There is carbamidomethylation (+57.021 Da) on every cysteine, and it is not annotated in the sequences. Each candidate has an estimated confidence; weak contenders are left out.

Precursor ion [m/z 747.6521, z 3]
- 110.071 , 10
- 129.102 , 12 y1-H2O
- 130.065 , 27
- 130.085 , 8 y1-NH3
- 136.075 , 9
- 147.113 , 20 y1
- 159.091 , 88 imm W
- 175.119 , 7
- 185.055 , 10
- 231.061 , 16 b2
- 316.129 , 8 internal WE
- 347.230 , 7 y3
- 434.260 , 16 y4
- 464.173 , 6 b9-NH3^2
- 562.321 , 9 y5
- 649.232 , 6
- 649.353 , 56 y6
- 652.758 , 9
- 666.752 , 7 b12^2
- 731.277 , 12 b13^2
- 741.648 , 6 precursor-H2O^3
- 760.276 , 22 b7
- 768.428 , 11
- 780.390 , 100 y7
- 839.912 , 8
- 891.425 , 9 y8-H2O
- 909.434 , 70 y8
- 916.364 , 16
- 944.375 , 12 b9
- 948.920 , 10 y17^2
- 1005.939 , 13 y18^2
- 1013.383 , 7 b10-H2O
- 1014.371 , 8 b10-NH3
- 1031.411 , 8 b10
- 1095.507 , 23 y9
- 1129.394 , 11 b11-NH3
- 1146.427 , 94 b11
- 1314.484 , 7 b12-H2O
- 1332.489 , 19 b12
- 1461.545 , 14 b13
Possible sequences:
1) DDNGSRDPSSDWEMSQSSIK [0.99]
Mods: none
Theoretical neutral mass: 2239.9288 Da
Error: +2.5 ppm
Bond coverage: 13 of 19
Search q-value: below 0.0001
Species: Mus musculus

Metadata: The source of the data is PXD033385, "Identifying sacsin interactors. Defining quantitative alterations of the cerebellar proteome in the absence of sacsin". Organisms in this study: Homo sapiens and Mus musculus. Recorded for this sample: strain: C57BL/6; material: cerebellum; genotype: wild type; extract: whole tissue lysate (8 M urea); method: Orbitrap Exploris 480. Cleaved with trypsin. Fragmentation was carried out by HCD.